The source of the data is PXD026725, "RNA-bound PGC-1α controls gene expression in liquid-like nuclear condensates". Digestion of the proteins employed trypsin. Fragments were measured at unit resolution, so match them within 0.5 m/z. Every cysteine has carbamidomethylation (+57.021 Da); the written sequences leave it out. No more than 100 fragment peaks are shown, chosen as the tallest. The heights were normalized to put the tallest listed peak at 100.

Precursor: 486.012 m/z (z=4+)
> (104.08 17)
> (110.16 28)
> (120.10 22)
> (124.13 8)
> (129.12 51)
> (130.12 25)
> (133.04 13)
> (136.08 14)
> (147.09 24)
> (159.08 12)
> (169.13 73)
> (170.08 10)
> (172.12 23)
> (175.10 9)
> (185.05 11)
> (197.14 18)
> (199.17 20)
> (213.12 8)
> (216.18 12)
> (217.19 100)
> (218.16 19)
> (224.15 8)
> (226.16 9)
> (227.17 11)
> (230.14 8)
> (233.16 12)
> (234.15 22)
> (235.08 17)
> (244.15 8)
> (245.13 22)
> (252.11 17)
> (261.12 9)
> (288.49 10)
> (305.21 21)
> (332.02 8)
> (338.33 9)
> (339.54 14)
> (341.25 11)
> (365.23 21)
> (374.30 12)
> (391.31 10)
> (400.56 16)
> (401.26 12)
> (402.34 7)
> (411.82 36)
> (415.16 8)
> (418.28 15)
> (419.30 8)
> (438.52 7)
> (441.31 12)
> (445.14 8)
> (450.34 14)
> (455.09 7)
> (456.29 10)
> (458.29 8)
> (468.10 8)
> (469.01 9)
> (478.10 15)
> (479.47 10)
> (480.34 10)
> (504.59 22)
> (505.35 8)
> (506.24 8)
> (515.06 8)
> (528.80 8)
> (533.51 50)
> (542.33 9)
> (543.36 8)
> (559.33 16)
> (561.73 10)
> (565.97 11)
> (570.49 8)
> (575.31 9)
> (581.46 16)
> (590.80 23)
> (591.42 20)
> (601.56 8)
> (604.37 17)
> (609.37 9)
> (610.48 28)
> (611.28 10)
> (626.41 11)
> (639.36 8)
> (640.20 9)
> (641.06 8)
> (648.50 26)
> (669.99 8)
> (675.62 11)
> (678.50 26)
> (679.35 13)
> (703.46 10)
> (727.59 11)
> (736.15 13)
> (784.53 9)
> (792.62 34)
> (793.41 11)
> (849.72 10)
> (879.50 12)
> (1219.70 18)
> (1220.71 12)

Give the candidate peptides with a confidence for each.
IMILNHPDKGGSPYLASK (high, 99%)

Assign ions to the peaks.
147.09 is y1, 234.15 is y2, 305.21 is y3, 418.28 is y4, 581.46 is y5, 678.50 is y6, 411.82 is y8^2, 879.50 is y9, 504.59 is y10^2, 561.73 is y11^2, 1219.70 is y12, 610.48 is y12^2, 736.15 is y14^2, 792.62 is y15^2, 245.13 is b2, 129.12 is y1-H2O, 216.18 is y2-H2O, 601.56 is y12-H2O^2, 227.17 is b2-H2O, 217.19 is a2, 104.08 is immonium M, 110.16 is immonium H, 136.08 is immonium Y, 679.35 is y6 isotope, 1220.71 is y12 isotope

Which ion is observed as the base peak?
The identity of the m/z 217.19 peak is a2: the first 2 residues (IM), charge 1+, minus CO.

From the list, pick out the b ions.
b2.

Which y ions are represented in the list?
y1, y2, y3, y4, y5, y6, y8, y9, y10, y11, y12, y14 and y15.